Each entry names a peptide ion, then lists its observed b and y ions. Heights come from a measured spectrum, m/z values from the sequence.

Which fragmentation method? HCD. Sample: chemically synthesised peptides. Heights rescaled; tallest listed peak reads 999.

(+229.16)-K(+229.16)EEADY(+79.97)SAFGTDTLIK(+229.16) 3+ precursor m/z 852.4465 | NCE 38
(294.218 | 50) <b1^2>
(358.739 | 110) <b2^2>
(376.276 | 999) <y1>
(409.763 | 30) <y5^2>
(423.260 | 200) <b3^2>
(458.779 | 90) <b4^2>
(489.360 | 579) <y2>
(516.292 | 869) <b5^2>
(587.428 | 50) <b1>
(602.444 | 210) <y3>
(637.807 | 250) <b6^2>
(681.323 | 529) <b7^2>
(703.492 | 350) <y4>
(716.471 | 50) <b2>
(716.842 | 450) <b8^2>
(790.376 | 160) <b9^2>
(818.518 | 240) <y5>
(818.887 | 80) <b10^2>
(845.513 | 60) <b3>
(916.550 | 40) <b4>
(919.566 | 130) <y6>
(926.924 | 140) <b12^2>
(976.588 | 380) <y7>
(1031.577 | 90) <b5>
(1123.656 | 110) <y8>
(1194.693 | 60) <y9>
(1432.676 | 40) <b8>

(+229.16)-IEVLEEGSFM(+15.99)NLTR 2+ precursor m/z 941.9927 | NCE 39
(175.119 | 390) <y1>
(276.167 | 70) <y2>
(343.254 | 579) <b1>
(389.251 | 130) <y3>
(472.297 | 999) <b2>
(503.294 | 100) <y4>
(571.365 | 480) <b3>
(684.449 | 360) <b4>
(813.492 | 340) <b5>
(999.556 | 130) <b7>
(1086.588 | 170) <b8>
(1233.656 | 50) <b9>

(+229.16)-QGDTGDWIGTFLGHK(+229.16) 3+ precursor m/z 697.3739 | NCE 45
(120.081 | 240) <Imm-F>
(257.171 | 120) <y2^2>
(285.682 | 80) <y3^2>
(342.224 | 20) <y4^2>
(358.229 | 140) <b1>
(376.276 | 460) <y1>
(415.250 | 40) <b2>
(513.335 | 140) <y2>
(530.277 | 300) <b3>
(570.356 | 260) <y3>
(631.325 | 70) <b4>
(683.440 | 80) <y4>
(688.346 | 80) <b5>
(803.373 | 999) <b6>
(830.509 | 30) <y5>
(988.578 | 30) <y7>
(989.453 | 180) <b7>
(1102.537 | 20) <b8>
(1159.558 | 10) <b9>